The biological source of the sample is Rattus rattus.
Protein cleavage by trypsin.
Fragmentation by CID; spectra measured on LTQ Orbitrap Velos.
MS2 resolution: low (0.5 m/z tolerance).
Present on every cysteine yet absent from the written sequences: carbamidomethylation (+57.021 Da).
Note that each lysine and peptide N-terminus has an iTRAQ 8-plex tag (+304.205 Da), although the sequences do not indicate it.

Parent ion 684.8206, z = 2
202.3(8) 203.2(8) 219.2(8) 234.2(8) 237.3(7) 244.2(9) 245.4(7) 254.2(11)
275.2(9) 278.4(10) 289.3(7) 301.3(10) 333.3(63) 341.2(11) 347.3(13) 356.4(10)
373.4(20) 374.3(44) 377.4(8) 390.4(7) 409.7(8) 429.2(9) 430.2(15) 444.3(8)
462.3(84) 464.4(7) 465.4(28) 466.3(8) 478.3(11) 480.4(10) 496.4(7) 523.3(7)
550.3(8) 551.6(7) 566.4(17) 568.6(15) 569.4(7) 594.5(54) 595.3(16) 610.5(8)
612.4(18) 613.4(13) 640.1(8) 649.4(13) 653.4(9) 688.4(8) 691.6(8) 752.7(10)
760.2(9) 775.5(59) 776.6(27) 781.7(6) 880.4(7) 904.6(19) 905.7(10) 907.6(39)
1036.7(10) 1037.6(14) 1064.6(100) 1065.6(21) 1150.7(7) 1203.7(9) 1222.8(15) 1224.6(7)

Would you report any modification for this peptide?
None.

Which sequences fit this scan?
{"CESPEEGTR": "95%"}

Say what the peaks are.
462.3 y4 | 333.3 y3 | 775.5 y7 | 594.5 b2 | 907.6 b5 | 465.4 b1 | 776.6 y7 iso1 | 904.6 y8 | 566.4 a2 | 595.3 b2 iso1 | 1036.7 b6 | 905.7 y8 iso1 | 653.4 a3 | 466.3 b1 iso1 | 688.4 y6

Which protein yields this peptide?
Cullin-associated NEDD8-dissociated protein 2 (Cand2, Q9R0L4, Rattus norvegicus), residues 982 to 990.

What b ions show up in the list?
b1, b2, b5 and b6.